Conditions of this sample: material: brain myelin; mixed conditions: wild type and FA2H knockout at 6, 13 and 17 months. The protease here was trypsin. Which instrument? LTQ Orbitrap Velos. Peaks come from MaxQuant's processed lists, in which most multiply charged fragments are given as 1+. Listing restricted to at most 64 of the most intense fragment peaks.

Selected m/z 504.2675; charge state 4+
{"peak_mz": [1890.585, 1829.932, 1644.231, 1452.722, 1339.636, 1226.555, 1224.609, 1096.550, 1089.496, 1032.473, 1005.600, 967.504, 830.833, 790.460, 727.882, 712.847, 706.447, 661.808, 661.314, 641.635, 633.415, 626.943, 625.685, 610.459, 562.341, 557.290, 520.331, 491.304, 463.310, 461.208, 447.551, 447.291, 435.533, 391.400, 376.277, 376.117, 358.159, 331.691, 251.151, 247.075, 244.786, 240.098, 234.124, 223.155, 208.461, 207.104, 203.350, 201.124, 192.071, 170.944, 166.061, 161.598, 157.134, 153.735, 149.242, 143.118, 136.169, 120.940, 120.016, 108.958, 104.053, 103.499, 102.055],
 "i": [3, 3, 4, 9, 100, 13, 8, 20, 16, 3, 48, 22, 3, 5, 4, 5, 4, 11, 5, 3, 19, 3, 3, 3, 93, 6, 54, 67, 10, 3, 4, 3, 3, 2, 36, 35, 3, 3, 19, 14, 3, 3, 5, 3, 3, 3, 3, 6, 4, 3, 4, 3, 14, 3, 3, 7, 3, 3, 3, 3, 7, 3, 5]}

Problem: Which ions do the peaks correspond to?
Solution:
m/z 376.277: y1 +K[TMT6plex]
m/z 491.304: y2 +D
m/z 562.341: y3 +A
m/z 790.460: y5 +DI
m/z 251.151: b2 +LH
m/z 967.504: b6
m/z 1096.550: b7 +E
m/z 1224.609: b8 +Q
m/z 1339.636: b9 +D
m/z 1452.722: b10 +I
m/z 661.314: b9-H2O 2+
m/z 661.808: b9-NH3 2+
m/z 223.155: a2
m/z 102.055: imm. E

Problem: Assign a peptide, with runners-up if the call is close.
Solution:
- LHEDDK[TMT6plex]EQDIADK[TMT6plex] - 99%

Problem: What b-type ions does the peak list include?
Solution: b2, b6, b7, b8, b9 and b10.

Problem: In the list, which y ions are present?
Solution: y1, y2, y3 and y5.

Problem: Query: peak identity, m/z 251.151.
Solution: Identity of m/z 251.151: b2 - the first 2 residues (LH), charge 1+.

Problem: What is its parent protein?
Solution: Solute carrier family 12 member 2 (Slc12a2, P55012), residues 1106 to 1118.